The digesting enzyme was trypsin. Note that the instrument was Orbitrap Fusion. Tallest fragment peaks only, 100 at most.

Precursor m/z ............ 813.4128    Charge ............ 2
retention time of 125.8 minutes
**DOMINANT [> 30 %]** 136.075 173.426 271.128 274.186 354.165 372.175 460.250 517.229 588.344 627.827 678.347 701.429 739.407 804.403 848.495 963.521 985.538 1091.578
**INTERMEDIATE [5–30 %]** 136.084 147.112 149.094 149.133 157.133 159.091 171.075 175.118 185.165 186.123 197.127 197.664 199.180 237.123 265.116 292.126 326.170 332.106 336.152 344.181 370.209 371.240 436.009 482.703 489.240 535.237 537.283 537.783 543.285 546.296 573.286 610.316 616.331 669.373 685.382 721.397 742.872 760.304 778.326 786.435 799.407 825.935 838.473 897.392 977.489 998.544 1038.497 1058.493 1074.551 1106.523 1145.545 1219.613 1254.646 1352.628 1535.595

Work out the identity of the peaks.
y1 175.118
y2 274.186
y4 460.250
y5 588.344
y6 701.429
y7 848.495
y8 963.521
y9 1091.578
y9 2+ 546.296
y10 1254.646
y10 2+ 627.827
y11 2+ 678.347
y12 2+ 742.872
b2 271.128
b3 372.175
b4 535.237
b6 778.326
b11 1352.628
y9-NH3 1074.551
y9-H2O 2+ 537.283
y9-NH3 2+ 537.783
b3-H2O 354.165
b4-H2O 517.229
b6-H2O 760.304
a3 344.181
prec-H2O 2+ 804.403
int. KG 186.123
int. TY-CO 237.123
int. TY 265.116
int. YQ 292.126
immonium Y 136.075

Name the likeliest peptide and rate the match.
[Formyl]-LETYQDFLKGEVR (90%)

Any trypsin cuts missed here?
It contains 1, located after K9.

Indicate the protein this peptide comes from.
Thiamine pyrophosphate-dependent enzyme (WMQ36_13755, A0ABV1D6K8, Enterocloster hominis), residues 189 to 201.

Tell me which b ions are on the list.
b2, b3, b4, b6 and b11.